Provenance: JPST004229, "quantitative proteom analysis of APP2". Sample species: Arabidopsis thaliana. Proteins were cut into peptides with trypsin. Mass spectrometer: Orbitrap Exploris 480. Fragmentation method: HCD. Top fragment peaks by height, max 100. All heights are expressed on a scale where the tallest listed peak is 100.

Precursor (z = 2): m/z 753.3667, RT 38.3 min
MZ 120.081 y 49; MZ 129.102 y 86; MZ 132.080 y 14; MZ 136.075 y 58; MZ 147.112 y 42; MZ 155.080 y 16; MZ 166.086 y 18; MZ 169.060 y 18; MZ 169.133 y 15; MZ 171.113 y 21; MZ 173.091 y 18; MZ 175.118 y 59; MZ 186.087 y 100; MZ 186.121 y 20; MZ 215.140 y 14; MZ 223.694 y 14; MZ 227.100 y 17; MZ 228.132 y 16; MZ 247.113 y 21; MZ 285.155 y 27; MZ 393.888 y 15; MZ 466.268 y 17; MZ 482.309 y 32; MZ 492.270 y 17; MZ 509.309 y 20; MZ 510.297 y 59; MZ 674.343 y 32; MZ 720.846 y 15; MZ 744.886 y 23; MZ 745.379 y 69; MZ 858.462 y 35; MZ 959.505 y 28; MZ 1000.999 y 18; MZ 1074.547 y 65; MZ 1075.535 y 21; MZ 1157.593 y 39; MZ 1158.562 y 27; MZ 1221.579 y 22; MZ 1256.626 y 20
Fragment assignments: {"y1+": 175.118, "y5+": 674.343, "y6+": 745.379, "y7+": 858.462, "y8+": 959.505, "y9+": 1074.547, "y10+": 1221.579, "b2+": 186.087, "b3+": 285.155, "b2-NH3+": 169.060}
Match: GQVM(+15.99)DTLAEIQER (0.99)
PTMs: oxidation on M4 | Formula: C61H104N18O24S | Calculated mass: 1504.7192 Da | Precursor error: -0.2 ppm | Explained intensity: 37% | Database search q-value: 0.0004 | Observed mass: 1504.719 Da | Residues the ladder does not order: G1-Q2, E9-E12